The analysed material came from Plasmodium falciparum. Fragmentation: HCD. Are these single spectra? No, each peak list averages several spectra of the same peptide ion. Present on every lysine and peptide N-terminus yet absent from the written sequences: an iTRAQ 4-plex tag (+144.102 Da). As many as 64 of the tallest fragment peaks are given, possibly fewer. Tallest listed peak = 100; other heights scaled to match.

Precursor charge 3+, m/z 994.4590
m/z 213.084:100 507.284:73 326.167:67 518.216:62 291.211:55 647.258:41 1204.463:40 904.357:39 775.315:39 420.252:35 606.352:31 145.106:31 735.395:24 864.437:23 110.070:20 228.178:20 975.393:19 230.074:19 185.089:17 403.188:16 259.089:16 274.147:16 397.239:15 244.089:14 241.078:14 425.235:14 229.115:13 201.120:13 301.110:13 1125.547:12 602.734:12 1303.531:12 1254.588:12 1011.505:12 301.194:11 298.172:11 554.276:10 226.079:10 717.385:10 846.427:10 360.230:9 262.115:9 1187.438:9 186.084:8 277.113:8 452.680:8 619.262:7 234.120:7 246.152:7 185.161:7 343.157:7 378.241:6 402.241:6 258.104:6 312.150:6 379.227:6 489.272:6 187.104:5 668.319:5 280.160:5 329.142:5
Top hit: EEDEQEANDVPDLVENFEEVSKE
Assignment confidence: 0.99
Modifications: only the fixed ones
Backbone bonds with an ion: 17 of 22
Peak labels:
mz,ion
145.106,whole tag
185.089,int(PD-28)
186.084,int(AN)
187.104,int(VS)
201.120,int(DL-28)
213.084,int(PD)
226.079,int(EN-18)
229.115,int(DL)
230.074,int(ND)
234.120,int(NF-28)
241.078,int(EE-18)
244.089,int(EN)
246.152,a1
258.104,int(EQ)
259.089,int(EE)
262.115,int(NF)
274.147,b1
277.113,int(FE)
301.110,int(AND)
312.150,int(DVP)
326.167,int(PDL)
329.142,int(QEA)
343.157,int(VEN)
360.230,int(SK)
402.241,y2-18
403.188,b2
420.252,y2
425.235,int(VPDL)
489.272,y3-18
507.284,y3
518.216,b3
554.276,y8-18(2+)
606.352,y4
619.262,a4
647.258,b4
668.319,y10-18(2+)
717.385,y5-18
735.395,y5
775.315,b5
846.427,y6-18
864.437,y6
904.357,b6
975.393,b7
1011.505,y7
1125.547,y8
1187.438,b9-17
1204.463,b9
1254.588,y9
1303.531,b10